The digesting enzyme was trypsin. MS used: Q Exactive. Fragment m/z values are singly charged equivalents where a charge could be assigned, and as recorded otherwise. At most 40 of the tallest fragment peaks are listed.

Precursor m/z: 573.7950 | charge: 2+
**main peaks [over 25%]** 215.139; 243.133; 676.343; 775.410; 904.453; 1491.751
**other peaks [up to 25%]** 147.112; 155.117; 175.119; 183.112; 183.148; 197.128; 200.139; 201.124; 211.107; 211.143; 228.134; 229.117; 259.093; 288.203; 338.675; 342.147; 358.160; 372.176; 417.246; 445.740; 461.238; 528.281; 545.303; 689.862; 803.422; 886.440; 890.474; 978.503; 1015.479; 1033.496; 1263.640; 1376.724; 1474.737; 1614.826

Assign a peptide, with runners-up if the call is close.
LEEVMQELR
Confidence: secure

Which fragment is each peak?
y_1 175.119
int. EV-28 201.124
int. EV-18 211.107
a_2 215.139
int. EV 229.117
b_2 243.133
int. EE 259.093
y_2 288.203
y_5^2 338.675
int. EEV 358.160
b_3 372.176
y_3 417.246
y_4-17 528.281
y_4 545.303
y_5 676.343
y_6 775.410
y_7-18 886.440
y_7 904.453
y_8-18 1015.479
y_8 1033.496

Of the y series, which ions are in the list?
y1, y2, y3, y4, y5, y6, y7 and y8.

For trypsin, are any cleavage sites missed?
It has none.

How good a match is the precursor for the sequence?
With a calculated m/z of 573.7948, the error comes to +0.3 ppm.